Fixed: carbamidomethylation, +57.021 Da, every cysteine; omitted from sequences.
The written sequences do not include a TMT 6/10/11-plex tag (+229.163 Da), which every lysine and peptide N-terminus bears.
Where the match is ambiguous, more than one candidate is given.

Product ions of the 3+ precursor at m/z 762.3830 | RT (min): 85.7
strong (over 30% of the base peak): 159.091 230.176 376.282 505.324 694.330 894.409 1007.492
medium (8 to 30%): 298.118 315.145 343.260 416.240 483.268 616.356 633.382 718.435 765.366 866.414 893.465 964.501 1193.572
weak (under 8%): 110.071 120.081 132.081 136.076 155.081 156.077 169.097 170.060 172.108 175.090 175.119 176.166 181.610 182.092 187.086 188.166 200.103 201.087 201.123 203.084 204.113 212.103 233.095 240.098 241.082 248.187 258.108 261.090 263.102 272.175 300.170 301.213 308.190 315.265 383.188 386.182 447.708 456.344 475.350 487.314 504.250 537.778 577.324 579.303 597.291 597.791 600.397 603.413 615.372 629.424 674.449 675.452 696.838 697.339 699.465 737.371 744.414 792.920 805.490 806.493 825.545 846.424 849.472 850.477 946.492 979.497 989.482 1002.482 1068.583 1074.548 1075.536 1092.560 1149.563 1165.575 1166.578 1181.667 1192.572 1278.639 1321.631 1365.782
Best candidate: ADYDAELWQAMEQEK
Reliability: confident, 99%
PTMs: only the fixed ones | Formula: C95[13C]8H155N21[15N]2O33S | Mass error: +8.1 ppm | Share of listed intensity explained: 70% | Bonds covered: 13 of 14 | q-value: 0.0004 | Protein match: Serine hydroxymethyltransferase (glyA, Q8XA55) | Taxon: Escherichia coli | Precursor neutral mass: 2284.127 Da | Termini: one end was not made by the enzyme
Peak assignments: imm. Y (136.076); imm. W (159.091); QA-CO internal (172.108); AM-CO internal (175.090); QA internal (200.103); AE internal (201.087); AM internal (203.084); ME-CO internal (233.095); EQ-H2O internal (240.098); EQ internal (258.108); ME internal (261.090); LW-CO internal (272.175); LW internal (300.170); b1+ (301.213); y3-H2O++ (308.190); WQ internal (315.145); y1+ (376.282); WQA internal (386.182); b2+ (416.240); y2-H2O+ (487.314); y2+ (505.324); y7-H2O++ (537.778); b3+ (579.303); y3-H2O+ (615.372); y3-NH3+ (616.356); y3+ (633.382); b4+ (694.330); a5+ (737.371); y4-H2O+ (744.414); b5+ (765.366); a6+ (866.414); y5+ (893.465); b6+ (894.409); y6-H2O+ (946.492); y6+ (964.501); a7+ (979.497); b7-H2O+ (989.482); b7+ (1007.492); y7-H2O+ (1074.548); y7-NH3+ (1075.536); y7+ (1092.560); a8+ (1165.575); a8+ isotope (1166.578); b8+ (1193.572); y8+ (1278.639); b9+ (1321.631)

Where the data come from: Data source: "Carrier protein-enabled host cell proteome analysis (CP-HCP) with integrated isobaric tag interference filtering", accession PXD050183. The sample was taken from Escherichia coli. Sample conditions: strain: DH5-alpha; material: cell lysate digest; medium: LB broth. Peptides were generated by digestion with trypsin. Setup: Orbitrap Fusion, HCD.